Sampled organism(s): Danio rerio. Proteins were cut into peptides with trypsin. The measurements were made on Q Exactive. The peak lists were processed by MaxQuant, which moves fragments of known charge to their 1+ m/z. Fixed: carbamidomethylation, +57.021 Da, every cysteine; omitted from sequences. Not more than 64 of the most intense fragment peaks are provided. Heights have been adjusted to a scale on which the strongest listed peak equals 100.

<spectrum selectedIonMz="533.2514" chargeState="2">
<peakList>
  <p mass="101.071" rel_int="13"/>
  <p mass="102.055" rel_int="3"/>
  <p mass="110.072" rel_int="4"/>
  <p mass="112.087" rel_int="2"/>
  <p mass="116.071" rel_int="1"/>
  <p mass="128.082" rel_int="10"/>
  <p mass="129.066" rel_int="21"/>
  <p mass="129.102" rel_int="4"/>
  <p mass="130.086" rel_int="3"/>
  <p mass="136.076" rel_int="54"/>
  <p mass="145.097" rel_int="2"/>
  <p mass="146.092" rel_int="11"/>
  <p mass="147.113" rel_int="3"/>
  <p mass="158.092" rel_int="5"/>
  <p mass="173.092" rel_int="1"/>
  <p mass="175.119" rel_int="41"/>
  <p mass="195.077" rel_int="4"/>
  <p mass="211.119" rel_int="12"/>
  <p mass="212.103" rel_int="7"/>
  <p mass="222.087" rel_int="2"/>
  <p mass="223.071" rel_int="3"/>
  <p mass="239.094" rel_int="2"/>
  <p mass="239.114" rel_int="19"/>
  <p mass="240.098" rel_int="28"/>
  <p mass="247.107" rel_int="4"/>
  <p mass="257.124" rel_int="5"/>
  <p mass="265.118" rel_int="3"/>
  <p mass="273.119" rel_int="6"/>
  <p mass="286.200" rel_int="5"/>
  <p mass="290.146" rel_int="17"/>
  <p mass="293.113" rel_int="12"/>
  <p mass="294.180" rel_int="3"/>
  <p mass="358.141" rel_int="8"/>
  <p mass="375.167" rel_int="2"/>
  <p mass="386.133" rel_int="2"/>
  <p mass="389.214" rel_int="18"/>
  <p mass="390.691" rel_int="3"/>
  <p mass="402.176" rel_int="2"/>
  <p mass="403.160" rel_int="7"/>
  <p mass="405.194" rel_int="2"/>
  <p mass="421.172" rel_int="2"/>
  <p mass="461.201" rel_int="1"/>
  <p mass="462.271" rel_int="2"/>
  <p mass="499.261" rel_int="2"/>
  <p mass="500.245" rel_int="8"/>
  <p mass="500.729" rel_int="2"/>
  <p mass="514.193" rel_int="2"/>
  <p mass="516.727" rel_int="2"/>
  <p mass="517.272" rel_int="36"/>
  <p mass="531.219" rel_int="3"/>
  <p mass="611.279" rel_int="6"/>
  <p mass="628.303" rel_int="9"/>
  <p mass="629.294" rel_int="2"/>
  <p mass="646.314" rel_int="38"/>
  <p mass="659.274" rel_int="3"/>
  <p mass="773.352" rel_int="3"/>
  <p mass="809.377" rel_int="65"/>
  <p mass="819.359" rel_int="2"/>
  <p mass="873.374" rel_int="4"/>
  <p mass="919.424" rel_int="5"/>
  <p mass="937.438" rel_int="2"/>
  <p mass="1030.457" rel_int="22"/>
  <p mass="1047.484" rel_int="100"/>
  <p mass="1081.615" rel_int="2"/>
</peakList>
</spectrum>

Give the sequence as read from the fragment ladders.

At charge 2+, a precursor m/z of 533.2514 gives a neutral mass of 1064.488 Da.

y series, C-terminal residue first, counted from water plus a proton (19.018):
y1 175.119: +156.101 = R
y2 290.146: +115.027 = D
y3 389.214: +99.068 = V
y4 517.272: +128.058 = Q
y5 646.314: +129.042 = E
y6 809.377: +163.063 = Y
y7 937.438: +128.061 = Q
The last y ion falls 128.06 short of MH+, which corresponds to Q

Peptide matched to the spectrum: QQYEQVDR, computed mass 1064.489 Da.

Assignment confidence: 0.99
Peak labels: 809.377: y6, 136.076: Y immonium, 175.119: y1, 646.314: y5, 517.272: y4, 240.098: b2-NH3, 239.114: b2-H2O, 389.214: y3, 290.146: y2, 101.071: a1, 293.113: int YE, 628.303: y5-H2O, 500.245: y4-NH3, 403.160: b3-NH3, 273.119: y2-NH3, 257.124: b2, 158.092: y1-NH3, 919.424: y7-H2O, 873.374: b7-H2O, 659.274: b5-H2O, 531.219: b4-H2O, 265.118: int YE-CO, 102.055: E immonium, 937.438: y7, 629.294: y5-NH3, 421.172: int QYE, 112.087: R-NH3 immonium, 402.176: b3-H2O, 499.261: y4-H2O, 405.194: y6^2